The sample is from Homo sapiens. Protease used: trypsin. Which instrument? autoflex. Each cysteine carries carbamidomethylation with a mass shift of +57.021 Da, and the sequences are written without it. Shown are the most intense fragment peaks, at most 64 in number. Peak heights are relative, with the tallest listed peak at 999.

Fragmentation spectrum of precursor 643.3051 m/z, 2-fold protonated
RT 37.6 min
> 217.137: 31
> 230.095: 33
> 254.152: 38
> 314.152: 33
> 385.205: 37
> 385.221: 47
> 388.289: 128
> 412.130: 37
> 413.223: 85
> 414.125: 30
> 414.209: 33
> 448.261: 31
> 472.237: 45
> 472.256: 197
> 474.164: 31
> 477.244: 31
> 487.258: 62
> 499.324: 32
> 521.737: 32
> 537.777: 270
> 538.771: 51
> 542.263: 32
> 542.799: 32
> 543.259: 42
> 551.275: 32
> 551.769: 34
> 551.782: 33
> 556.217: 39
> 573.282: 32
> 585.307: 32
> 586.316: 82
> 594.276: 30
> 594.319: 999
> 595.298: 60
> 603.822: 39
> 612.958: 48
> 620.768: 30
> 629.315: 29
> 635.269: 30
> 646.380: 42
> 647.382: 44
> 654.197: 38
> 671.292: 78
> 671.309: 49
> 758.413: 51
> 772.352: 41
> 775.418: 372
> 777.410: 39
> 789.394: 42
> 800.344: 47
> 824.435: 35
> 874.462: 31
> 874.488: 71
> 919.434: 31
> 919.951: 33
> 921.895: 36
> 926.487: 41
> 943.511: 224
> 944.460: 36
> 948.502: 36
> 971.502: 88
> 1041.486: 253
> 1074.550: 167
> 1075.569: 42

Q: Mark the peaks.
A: 388.289 -> y3, 646.380 -> y5, 775.418 -> y6, 874.488 -> y7, 1041.486 -> y8, 412.130 -> b3, 499.324 -> y4-H2O, 943.511 -> y8-H3PO4, 472.256 -> y8-H3PO4(2+), 1074.550 -> y9-H3PO4, 537.777 -> y9-H3PO4(2+), 314.152 -> b3-H3PO4, 413.223 -> b4-H3PO4, 542.263 -> b5-H3PO4, 671.309 -> b6-H3PO4, 800.344 -> b7-H3PO4, 217.137 -> a2, 594.319 -> precursor-H3PO4(2+)

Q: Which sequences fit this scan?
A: LMS[Phospho]VEEELKK - 99%

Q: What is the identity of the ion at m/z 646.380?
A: m/z 646.380 corresponds to y5, i.e. the last 5 residues (EELKK), charge 1+.

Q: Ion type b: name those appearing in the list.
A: b3.